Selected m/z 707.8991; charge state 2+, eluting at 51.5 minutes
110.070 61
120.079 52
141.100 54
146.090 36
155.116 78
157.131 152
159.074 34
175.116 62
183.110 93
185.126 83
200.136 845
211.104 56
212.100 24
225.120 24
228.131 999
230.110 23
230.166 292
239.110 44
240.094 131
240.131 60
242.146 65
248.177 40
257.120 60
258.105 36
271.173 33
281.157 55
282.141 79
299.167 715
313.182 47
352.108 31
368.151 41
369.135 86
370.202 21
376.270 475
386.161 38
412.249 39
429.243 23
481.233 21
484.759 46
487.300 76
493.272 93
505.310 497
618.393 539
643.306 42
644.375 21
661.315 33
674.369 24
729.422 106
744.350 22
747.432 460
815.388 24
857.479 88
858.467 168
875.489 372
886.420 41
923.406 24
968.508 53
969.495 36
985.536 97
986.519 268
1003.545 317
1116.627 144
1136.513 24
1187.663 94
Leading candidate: NIAIQQELEK[TMT6plex] (0.99)
Elemental formula: C59[13C]4H108N15[15N]O20 | Backbone bonds with an ion: 8 of 9 | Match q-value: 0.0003 | From protein: STAM-binding protein (Stambp, Q9CQ26) | Protein positions: 135-144 | Stretches of unproven order: N1-I2
Peak labels: IA-CO internal (157.131), IA internal (185.126), a2 (200.136), b2-NH3 (211.104), b2 (228.131), QE-CO internal (230.110), tag ion (230.166), QE-H2O internal (240.094), IQ internal (242.146), QQ internal (257.120), QE internal (258.105), a3 (271.173), b3-H2O (281.157), b3-NH3 (282.141), b3 (299.167), AIQ internal (313.182), QQE-H2O internal (368.151), IQQ internal (370.202), y1 (376.270), QQE internal (386.161), b4 (412.249), y5-H2O(2+) (429.243), y2-H2O (487.300), y6-H2O(2+) (493.272), y2 (505.310), y3 (618.393), y4-H2O (729.422), y4 (747.432), y5-H2O (857.479), y5-NH3 (858.467), y5 (875.489), y6-H2O (985.536), y6-NH3 (986.519), y6 (1003.545), y7 (1116.627), y8 (1187.663)

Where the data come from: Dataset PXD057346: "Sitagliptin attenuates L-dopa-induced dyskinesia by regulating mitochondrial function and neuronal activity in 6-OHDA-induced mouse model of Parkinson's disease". Sample source (organism): Mus musculus. Conditions of this sample: run type: fraction series; material: striatum; mixed conditions: vehicle + L-dopa and sitagliptin + L-dopa; fraction: fraction 01. The protein sample was treated with trypsin for digestion. MS2 spectra: HCD, acquired on Orbitrap Exploris 240.